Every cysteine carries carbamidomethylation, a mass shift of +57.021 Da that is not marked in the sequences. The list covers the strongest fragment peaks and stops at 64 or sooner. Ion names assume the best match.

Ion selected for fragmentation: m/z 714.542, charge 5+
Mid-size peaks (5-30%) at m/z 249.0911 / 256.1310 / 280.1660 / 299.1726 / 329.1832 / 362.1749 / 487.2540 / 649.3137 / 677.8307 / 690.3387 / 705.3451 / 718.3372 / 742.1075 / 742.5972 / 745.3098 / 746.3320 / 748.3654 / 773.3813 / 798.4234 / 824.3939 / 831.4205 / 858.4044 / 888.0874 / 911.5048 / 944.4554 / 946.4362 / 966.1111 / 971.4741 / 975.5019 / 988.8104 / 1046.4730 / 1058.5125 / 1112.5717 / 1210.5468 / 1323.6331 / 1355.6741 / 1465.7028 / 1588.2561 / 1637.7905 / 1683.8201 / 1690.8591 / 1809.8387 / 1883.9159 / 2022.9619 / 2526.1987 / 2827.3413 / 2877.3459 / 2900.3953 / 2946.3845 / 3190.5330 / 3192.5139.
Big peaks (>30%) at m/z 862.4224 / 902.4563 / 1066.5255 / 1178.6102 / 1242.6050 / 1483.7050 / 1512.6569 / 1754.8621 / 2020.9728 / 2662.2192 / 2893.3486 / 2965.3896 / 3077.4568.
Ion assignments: 649.3137 [y5], 748.3654 [y6 +V], 862.4224 [y7 +N], 975.5019 [y8 +L], 1112.5717 [y9 +H], 677.8307 [y12^2 +GGQ], 1483.7050 [y13 +E], 1683.8201 [y15 +SI], 1754.8621 [y16 +A], 1883.9159 [y17 +E], 2020.9728 [y18 +H], 798.4234 [b7], 911.5048 [y8-CH4SO], 1465.7028 [y13-H2O], 1690.8591 [y16-CH4SO], 2877.3459 [y26-CH4SO], 299.1726 [NLA internal], 329.1832 [TNL internal]
Top hit: K[Succinyl]TNLAGLMDGYFHHEASIEGGQHLNVNVM[Oxidation]NR
Match confidence: speculative, 35%

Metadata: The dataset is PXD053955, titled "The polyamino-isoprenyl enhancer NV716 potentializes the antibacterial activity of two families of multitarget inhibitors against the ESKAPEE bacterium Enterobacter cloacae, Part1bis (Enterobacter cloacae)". The sample originates from Enterobacter cloacae. Cells treated overnight with probe plus NV716 were bead-lysed, clicked to desthiobiotin-PEG3-azide and enriched on streptavidin. Proteins ran briefly into a NuPAGE gel and were trypsin digested. LC-MS/MS ran on a Q Exactive Plus with HCD, label-free quantification. Sample conditions: strain: ATCC 23355; material: cell lysate; extract: streptavidin enrichment of click-labelled proteins. Enzyme: trypsin. Recorded on Q Exactive Plus. Multiply charged fragments may be listed at their singly charged m/z, since the data were charge-deconvoluted.